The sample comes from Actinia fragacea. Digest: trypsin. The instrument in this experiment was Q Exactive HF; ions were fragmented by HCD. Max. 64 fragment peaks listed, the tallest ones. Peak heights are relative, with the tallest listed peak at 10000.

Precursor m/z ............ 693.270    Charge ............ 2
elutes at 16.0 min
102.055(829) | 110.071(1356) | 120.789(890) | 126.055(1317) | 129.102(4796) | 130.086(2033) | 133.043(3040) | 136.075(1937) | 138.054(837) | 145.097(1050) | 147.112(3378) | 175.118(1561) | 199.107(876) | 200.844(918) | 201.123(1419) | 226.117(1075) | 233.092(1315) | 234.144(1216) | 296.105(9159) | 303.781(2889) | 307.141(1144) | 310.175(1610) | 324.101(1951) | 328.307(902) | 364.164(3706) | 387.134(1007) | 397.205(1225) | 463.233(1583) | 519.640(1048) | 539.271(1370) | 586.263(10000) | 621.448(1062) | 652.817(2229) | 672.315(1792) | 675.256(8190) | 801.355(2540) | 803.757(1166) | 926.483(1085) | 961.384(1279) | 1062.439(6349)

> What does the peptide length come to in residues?
11 residues long.

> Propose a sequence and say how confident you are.
C[Carbamidomethyl]YTC[Carbamidomethyl]ESSTSYK - firm, 99%

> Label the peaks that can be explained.
296.105: a2+ | 1062.439: y9+ | 129.102: y1-H2O+ | 147.112: y1+ | 133.043: a1+ | 801.355: y7+ | 130.086: y1-NH3+ | 324.101: b2+ | 136.075: immonium Y | 672.315: y6+ | 310.175: y2+ | 961.384: y8+ | 397.205: y3+ | 102.055: immonium E

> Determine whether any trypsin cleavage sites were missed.
There are none.

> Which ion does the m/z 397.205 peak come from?
The peak at m/z 397.205 is assigned to y3+, which represents the last 3 residues (SYK), charge 1+.

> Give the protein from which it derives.
Scavenger receptor cysteine-rich domain superfamily protein-like (LOC116291736, A0A6P8HQ82, Actinia tenebrosa), residues 170 to 180.